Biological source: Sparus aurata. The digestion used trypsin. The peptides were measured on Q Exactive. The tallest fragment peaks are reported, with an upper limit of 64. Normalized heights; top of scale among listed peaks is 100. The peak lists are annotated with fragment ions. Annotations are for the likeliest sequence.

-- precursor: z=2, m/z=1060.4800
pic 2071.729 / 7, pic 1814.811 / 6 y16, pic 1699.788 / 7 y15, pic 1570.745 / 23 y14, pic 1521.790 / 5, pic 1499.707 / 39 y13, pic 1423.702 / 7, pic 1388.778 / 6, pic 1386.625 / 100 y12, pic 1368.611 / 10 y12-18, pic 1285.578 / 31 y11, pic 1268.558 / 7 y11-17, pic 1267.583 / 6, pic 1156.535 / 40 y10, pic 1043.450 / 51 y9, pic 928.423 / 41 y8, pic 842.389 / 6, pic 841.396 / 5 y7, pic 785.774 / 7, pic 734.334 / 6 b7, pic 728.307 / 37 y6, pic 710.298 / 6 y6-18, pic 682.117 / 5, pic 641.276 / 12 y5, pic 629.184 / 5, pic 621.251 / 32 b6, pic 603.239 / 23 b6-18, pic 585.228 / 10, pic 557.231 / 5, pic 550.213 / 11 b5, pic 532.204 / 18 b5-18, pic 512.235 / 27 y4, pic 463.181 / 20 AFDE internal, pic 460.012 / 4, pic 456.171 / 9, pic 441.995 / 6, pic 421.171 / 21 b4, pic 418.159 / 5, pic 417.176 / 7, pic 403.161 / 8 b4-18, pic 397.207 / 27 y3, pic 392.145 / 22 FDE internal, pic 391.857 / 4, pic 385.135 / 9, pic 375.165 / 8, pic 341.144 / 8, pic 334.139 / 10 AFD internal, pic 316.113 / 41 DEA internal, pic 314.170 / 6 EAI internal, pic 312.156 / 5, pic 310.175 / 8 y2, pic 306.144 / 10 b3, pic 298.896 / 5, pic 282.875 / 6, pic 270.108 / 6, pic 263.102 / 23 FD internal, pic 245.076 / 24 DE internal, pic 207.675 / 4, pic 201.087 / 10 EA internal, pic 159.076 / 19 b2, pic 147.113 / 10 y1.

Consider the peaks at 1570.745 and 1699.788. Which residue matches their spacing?
Between the peaks lies a gap of 129.043, matching glutamate (E), for which the residue mass is 129.043.

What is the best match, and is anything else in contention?
SAFDEAITELDSLSEDSYK
Conf.: 99%

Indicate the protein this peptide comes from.
14-3-3 protein epsilon (YWHAE, A0A671U3Q7), residues 197 to 215.